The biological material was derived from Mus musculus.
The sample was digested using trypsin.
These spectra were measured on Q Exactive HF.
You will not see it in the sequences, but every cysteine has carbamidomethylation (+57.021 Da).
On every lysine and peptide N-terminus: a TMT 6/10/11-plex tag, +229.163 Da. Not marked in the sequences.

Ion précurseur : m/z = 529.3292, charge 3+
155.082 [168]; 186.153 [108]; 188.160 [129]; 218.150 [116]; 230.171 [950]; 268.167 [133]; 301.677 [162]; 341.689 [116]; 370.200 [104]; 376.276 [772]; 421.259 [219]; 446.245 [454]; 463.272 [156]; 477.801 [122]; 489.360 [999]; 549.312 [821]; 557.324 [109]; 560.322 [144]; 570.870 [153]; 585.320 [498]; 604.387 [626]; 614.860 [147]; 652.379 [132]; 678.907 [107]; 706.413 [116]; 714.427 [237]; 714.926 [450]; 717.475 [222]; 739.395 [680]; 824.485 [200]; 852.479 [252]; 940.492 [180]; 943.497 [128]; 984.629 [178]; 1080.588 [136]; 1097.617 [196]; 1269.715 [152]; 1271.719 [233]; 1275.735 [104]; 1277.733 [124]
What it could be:
1. TDRPGLLDLK (confidence 99%)
Molecular formula: C65[13C]8H126N16[15N]2O20 | Monoisotopic mass: 1584.9605 Da | Error: +3.3 ppm | Explained intensity: 69% | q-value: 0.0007 | Protein: Acyl-CoA-binding protein (Dbi, P31786) | Position in protein: 42-51 | Species: Mus musculus | Observed mass: 1584.966 Da
Fragment annotation:
m/z 376.276: y1
m/z 489.360: y2
m/z 604.387: y3
m/z 717.475: y4
m/z 984.629: y7
m/z 570.870: y8++
m/z 446.245: b2
m/z 301.677: b3++
m/z 1097.617: b8
m/z 549.312: b8++
m/z 585.320: b3-NH3
m/z 341.689: b4-NH3++
m/z 739.395: b5-NH3
m/z 370.200: b5-NH3++
m/z 852.479: b6-NH3
m/z 1080.588: b8-NH3
m/z 155.082: int PG
m/z 268.167: int PGL
m/z 230.171: whole tag